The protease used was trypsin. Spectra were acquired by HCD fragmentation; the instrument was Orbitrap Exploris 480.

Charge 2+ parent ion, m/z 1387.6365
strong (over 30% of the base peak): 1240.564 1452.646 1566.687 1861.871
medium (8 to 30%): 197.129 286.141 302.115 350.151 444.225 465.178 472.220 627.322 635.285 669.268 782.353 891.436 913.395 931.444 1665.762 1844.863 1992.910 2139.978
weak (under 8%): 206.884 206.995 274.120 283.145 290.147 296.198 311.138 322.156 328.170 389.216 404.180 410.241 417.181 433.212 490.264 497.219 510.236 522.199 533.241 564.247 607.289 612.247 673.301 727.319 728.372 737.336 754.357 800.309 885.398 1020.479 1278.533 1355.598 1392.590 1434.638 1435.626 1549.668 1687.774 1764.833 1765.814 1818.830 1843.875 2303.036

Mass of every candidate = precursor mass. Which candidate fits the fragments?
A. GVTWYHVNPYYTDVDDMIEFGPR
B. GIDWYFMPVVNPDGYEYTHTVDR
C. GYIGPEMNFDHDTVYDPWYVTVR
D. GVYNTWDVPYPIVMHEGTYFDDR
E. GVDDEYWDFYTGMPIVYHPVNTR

(B)
Matched ions (b and y): 2 for A, 23 for B, 1 for C, 1 for D and 0 for E.

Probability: 99%
Peak labels: 197.129 [int(PV)], 274.120 [int(DW-CO)], 283.145 [int(YF-CO)], 286.141 [b3], 290.147 [y2], 296.198 [int(PVV)], 302.115 [int(DW)], 311.138 [int(YF)], 322.156 [int(WY-CO)], 328.170 [int(MPV)], 350.151 [int(WY)], 389.216 [y3], 410.241 [int(PVVN)], 444.225 [a4], 465.178 [int(DWY)], 472.220 [b4], 490.264 [y4], 497.219 [int(WYF)], 607.289 [a5], 612.247 [int(DWYF)], 627.322 [y5], 635.285 [b5], 728.372 [y6], 754.357 [a6], 782.353 [b6], 885.398 [a7], 891.436 [y7], 913.395 [b7], 931.444 [y16^2], 1020.479 [y8], 1240.564 [y10], 1355.598 [y11], 1434.638 [y12-H2O], 1435.626 [y12-NH3], 1452.646 [y12], 1549.668 [y13-NH3], 1566.687 [y13], 1665.762 [y14], 1764.833 [y15], 1843.875 [y16-H2O], 1844.863 [y16-NH3], 1861.871 [y16], 1992.910 [y17], 2139.978 [y18], 2303.036 [y19]